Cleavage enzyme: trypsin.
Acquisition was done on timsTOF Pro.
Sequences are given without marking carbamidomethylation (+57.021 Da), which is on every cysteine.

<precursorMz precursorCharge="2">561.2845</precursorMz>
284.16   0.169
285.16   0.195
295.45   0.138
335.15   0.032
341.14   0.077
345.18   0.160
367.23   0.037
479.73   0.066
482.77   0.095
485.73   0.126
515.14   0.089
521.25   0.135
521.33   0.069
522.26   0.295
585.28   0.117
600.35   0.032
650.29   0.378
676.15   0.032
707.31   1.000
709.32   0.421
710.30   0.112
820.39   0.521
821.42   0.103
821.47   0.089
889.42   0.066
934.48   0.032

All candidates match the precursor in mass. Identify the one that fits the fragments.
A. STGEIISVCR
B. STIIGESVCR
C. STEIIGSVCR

The answer is B.

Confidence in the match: high, 99%
Interpreted peaks: 284.16 (b3-H2O), 335.15 (y2), 521.25 (y4), 650.29 (y5), 707.31 (y6), 820.39 (y7)